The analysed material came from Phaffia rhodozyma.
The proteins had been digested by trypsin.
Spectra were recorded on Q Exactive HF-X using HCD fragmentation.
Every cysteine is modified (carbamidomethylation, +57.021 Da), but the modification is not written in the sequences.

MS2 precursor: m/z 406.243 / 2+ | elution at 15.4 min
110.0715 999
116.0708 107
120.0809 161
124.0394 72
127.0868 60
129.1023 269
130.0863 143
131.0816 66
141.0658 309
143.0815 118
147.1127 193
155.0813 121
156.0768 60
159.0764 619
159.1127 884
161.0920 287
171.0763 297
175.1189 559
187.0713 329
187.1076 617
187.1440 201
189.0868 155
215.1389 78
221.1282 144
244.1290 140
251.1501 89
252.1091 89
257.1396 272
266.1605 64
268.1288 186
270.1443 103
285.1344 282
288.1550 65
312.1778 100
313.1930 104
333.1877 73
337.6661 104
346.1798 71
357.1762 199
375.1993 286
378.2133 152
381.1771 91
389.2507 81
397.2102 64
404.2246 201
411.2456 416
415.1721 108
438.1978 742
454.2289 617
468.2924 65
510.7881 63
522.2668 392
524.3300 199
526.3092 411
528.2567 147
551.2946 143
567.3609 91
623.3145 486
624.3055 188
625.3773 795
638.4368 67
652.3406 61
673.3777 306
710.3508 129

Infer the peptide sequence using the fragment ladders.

The precursor has m/z 406.243 and charge 2+, which gives a neutral mass of 810.471 Da.

For the y series, read from the C-terminus and start from water plus a proton (19.018):
y1 175.1189: +156.1011 = R
y2 312.1778: +137.0589 = H
y3 411.2456: +99.0678 = V
y4 524.3300: +113.0844 = L/I
y5 625.3773: +101.0473 = T
Mass difference, last y ion to MH+: 186.10 = a mass that would fit S + V

From a start of one proton (1.007), the b ions read from the N-terminal end:
b2 187.1076: +186.1003 = a mass that would fit S + V
b3 288.1550: +101.0474 = T

The steps fix [186.1003 Da]TLVHR, where a mass stands for residues that they leave open. Any L could be I.

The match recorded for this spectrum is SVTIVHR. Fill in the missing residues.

186.1003: SV, 186.100 by calculation
Peptide mass: 810.471 Da (calculated).

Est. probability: 98%
Assignments: 110.0715 -> immonium H, 159.1127 -> a2, 625.3773 -> y5, 187.1076 -> b2, 175.1189 -> y1, 411.2456 -> y3, 524.3300 -> y4, 313.1930 -> y5^2, 270.1443 -> b3-H2O, 312.1778 -> y2, 288.1550 -> b3